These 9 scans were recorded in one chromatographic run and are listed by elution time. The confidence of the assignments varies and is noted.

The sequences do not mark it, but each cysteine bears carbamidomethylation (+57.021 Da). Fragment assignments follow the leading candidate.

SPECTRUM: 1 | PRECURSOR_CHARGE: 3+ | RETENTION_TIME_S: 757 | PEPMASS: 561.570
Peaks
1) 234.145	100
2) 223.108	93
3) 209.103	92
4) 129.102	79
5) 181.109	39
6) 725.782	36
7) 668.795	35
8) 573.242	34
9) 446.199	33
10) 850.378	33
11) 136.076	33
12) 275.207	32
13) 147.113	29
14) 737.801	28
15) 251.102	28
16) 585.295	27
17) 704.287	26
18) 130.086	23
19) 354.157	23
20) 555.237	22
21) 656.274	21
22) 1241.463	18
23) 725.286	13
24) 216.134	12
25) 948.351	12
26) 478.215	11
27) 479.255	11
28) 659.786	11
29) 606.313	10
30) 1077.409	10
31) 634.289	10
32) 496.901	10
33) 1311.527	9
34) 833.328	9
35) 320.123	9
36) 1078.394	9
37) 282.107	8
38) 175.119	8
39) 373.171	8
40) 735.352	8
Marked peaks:
147.11	y1 +K
234.15	y2 +S
478.22	y4 +ED
606.31	y5 +K
735.35	y6 +E
850.38	y7 +D
1311.53	y12
656.27	y12^2+
737.80	y13^2+ +Y
209.10	b2 +HA
573.24	b6
704.29	b7 +M
833.33	b8 +E
948.35	b9 +D
1077.41	b10 +E
725.29	b13^2+ +KED
129.10	y1-H2O
130.09	y1-NH3
216.13	y2-H2O
354.16	b3-H2O
555.24	b6-H2O
181.11	a2
373.17	internal DEK
136.08	immonium Y
Interpretation: HAYGGSMEDEKEDSK
Certainty: secure, 99%

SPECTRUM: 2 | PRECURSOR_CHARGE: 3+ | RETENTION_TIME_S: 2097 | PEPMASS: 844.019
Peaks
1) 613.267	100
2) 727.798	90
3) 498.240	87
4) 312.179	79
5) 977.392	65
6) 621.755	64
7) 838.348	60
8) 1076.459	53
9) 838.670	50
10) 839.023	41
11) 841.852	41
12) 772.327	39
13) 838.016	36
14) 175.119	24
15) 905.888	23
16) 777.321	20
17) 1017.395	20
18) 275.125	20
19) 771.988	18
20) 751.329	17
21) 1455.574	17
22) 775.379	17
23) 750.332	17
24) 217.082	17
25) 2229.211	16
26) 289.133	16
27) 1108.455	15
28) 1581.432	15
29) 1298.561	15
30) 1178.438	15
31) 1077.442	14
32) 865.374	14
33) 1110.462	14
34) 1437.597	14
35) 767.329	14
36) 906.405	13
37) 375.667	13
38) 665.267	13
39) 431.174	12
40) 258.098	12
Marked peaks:
175.12	y1 +R
312.18	y2 +H
498.24	y4 +GE
613.27	y5 +N(deam)
750.33	y6 +H
375.67	y6^2+
621.76	y10^2+
727.80	y12^2+ +PD
777.32	y13^2+ +V
841.85	y14^2+ +E
905.89	y15^2+ +K
771.99	y19^3+
217.08	b2 +TD
431.17	b4 +VD
977.39	b8
1076.46	b9 +V
838.02	parent-H2O^3+
838.35	parent-NH3^3+
289.13	internal CK
772.33	y19^3+ M+1
Interpretation: TDVDECKEVPDACFNHN(deam)GEHR
Certainty: secure, 99%

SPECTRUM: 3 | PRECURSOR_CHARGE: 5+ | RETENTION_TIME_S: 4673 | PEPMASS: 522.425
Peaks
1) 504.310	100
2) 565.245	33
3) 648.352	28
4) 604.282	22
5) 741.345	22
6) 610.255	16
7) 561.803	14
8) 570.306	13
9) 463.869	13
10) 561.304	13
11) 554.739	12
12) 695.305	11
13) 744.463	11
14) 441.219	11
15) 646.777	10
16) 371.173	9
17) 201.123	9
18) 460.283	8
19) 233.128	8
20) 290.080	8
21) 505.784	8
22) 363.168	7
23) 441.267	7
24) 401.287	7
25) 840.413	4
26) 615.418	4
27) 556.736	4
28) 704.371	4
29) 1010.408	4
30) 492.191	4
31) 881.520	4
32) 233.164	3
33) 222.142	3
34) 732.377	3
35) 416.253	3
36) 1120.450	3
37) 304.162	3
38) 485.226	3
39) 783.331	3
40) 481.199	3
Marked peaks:
304.16	y2 +ER
441.22	y3 +H
604.28	y4 +Y
741.35	y5 +H
371.17	y5^2+
840.41	y6 +V
485.23	y7^2+ +E
565.25	y8^2+ +C
646.78	y9^2+ +Y
695.31	y10^2+ +P
463.87	y10^3+
610.26	b11^2+
556.74	y8-NH3^2+
Interpretation: VN(deam)GSFFEHDGQPYCEVHYHER
Certainty: favoured, 80%
Competing matches: VNGSFFEHDGQ(deam)PYCEVHYHER (outside chance, 10%)

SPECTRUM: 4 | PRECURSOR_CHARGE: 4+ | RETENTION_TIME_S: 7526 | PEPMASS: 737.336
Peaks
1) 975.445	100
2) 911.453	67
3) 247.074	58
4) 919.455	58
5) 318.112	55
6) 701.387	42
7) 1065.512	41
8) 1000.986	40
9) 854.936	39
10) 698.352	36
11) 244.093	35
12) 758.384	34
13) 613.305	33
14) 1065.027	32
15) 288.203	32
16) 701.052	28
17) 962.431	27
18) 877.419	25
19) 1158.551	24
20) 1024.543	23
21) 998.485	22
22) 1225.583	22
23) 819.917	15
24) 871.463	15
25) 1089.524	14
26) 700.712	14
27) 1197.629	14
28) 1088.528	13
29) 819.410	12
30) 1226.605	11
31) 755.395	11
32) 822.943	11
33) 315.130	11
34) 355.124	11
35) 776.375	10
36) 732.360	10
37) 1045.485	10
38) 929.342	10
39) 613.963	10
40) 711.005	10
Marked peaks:
975.45	y8
1088.53	y9 +L
1225.58	y10 +H
613.31	y10^2+
698.35	y12^2+ +AV
819.41	y14^2+ +EL
854.94	y15^2+ +A
919.46	y16^2+ +E
1000.99	y17^2+ +Y
1065.03	y19^2+ +GA
247.07	b2 +MD
318.11	b3 +A
911.45	y8-CH4SO
929.34	b10-NH3
244.09	internal NE
315.13	internal ANE
819.92	y14^2+ M+1
1089.52	y9 M+1
Interpretation: MDAANEGEGAYEAELAVHLPQGAHYM(ox)R
Certainty: probable, 90%

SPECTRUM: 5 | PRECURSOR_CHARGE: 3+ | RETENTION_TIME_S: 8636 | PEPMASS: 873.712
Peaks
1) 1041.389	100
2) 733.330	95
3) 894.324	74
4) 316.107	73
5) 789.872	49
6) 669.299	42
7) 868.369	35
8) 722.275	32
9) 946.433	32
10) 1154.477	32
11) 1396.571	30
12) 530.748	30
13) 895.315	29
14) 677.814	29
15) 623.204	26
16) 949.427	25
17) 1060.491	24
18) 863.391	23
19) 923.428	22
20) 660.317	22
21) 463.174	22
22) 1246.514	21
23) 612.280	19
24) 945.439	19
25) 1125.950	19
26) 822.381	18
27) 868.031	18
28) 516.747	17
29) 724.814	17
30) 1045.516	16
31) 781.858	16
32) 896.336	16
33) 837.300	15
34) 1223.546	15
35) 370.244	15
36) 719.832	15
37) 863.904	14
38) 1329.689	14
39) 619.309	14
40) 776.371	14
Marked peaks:
316.11	y2 +HC
463.17	y3 +F
623.20	y4 +C
722.28	y5 +V
837.30	y6 +D
894.32	y7 +G
1041.39	y8 +F
1154.48	y9 +L
1396.57	y11 +NQ
370.24	b4
822.38	b7 +YCE
923.43	b8 +T
1060.49	b9 +H
530.75	b9^2+
1223.55	b10 +Y
612.28	b10^2+
669.30	b11^2+ +N
733.33	b12^2+ +Q
789.87	b13^2+ +L
949.43	b16^2+ +FGD
724.81	b12-NH3^2+
868.03	parent-NH3^3+
868.37	parent-NH3^3+ M+1
Interpretation: KGLAYCETHYNQLFGDVCFHC
Certainty: secure, 99%

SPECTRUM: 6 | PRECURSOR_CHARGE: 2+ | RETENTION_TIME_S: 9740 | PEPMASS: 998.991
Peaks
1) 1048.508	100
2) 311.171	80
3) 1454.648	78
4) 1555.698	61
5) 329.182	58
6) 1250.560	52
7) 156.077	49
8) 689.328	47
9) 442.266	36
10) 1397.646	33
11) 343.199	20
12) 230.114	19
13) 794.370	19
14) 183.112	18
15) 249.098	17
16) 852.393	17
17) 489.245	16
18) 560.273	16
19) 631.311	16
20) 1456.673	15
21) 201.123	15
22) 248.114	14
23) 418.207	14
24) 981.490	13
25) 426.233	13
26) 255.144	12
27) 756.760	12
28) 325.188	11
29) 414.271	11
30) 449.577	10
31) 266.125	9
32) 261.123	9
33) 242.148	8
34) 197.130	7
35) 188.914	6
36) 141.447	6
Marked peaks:
156.08	y1 +H
255.14	y2 +V
418.21	y3 +Y
489.25	y4 +A
689.33	y6 +AE
852.39	y7 +Y
1048.51	y9 +PV
1250.56	y11 +SD
1397.65	y12 +F
1454.65	y13 +G
1555.70	y14 +T
201.12	b2 +VT
329.18	b3 +Q
442.27	b4 +L
183.11	b2-H2O
311.17	b3-H2O
414.27	a4
197.13	internal PV
230.11	internal TQ
242.15	internal QL
325.19	internal TQL-H2O
343.20	internal TQL
560.27	internal PVYAE
631.31	internal PVYAEA
Interpretation: VTQLTGFSDPVYAEAYVH
Certainty: secure, 99%

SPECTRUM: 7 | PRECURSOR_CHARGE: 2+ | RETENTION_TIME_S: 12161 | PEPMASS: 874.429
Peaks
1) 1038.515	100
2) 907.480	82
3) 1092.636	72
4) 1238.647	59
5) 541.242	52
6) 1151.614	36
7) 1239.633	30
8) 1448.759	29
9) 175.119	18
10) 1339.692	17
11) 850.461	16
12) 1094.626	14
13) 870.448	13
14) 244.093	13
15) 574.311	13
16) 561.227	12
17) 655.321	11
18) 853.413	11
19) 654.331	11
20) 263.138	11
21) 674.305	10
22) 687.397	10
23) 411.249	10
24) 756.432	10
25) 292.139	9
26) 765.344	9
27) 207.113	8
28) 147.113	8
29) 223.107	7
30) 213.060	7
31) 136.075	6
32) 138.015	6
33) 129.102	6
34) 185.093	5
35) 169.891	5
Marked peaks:
175.12	y1 +R
411.25	y3 +HV
574.31	y4 +Y
687.40	y5 +L
850.46	y6 +Y
907.48	y7 +G
1038.52	y8 +M
1151.61	y9 +I
1238.65	y10 +S
1339.69	y11 +T
244.09	b3-H2O
136.08	immonium Y
Interpretation: SSSFTSIMGYLYHVR
Certainty: secure, 99%

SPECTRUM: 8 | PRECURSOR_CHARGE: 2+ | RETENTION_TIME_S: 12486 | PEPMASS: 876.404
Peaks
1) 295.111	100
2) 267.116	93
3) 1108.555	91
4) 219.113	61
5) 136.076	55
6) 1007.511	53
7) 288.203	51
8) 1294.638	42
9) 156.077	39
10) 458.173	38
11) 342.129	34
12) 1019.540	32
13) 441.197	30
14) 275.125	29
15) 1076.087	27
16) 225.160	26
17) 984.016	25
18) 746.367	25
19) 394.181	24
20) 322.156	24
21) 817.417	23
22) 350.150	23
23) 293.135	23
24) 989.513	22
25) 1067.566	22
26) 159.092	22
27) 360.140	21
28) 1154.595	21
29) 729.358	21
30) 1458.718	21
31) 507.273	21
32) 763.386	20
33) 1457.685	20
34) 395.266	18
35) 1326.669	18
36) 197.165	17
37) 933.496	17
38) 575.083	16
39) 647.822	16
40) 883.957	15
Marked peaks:
156.08	y1 +H
293.14	y2 +H
394.18	y3 +T
507.27	y4 +L
763.39	y6 +QQ
1007.51	y8 +ML
1108.56	y9 +T
1294.64	y10 +W
647.82	y10^2+
1457.69	y11 +Y
729.36	y11^2+
295.11	b2 +YM
458.17	b3 +Y
275.13	y2-H2O
746.37	y6-NH3
267.12	a2
322.16	internal YW-CO
350.15	internal YW
136.08	immonium Y
159.09	immonium W
Interpretation: YMYWTMLQQLTHH
Certainty: secure, 99%

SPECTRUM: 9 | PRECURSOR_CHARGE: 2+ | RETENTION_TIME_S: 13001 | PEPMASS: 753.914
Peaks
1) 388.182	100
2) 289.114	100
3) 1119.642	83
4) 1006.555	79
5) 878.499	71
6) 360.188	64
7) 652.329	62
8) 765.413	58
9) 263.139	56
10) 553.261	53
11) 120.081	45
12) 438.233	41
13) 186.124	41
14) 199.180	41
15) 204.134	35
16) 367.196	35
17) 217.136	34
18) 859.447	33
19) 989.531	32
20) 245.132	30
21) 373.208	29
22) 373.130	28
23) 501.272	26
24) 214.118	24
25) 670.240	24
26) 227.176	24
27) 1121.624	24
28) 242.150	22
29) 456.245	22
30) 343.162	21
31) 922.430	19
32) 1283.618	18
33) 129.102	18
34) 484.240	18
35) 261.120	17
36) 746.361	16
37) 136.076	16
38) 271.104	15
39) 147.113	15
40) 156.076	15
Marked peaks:
147.11	y1 +K
204.13	y2 +G
367.20	y3 +Y
438.23	y4 +A
553.26	y5 +D
652.33	y6 +V
765.41	y7 +I
878.50	y8 +L
1006.56	y9 +Q
1119.64	y10 +L
289.11	b3 +SSN
388.18	b4 +V
501.27	b5 +L
129.10	y1-H2O
186.12	y2-H2O
989.53	y9-NH3
271.10	b3-H2O
484.24	b5-NH3
261.12	a3
360.19	a4
199.18	internal LI-CO
214.12	internal NV
227.18	internal LI
242.15	internal LQ
136.08	immonium Y
Interpretation: SSNVLQLIVDAYGK
Certainty: secure, 99%

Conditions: This sample is of Homo sapiens origin. Sample conditions: material: peripheral blood mononuclear cell nuclear extract; treatment: none (nuclear proteome); extract: nuclear extract, FASP digest; method: label-free, SAX fractionation; fraction: SAX pH 4. The experiment used HCD for fragmentation.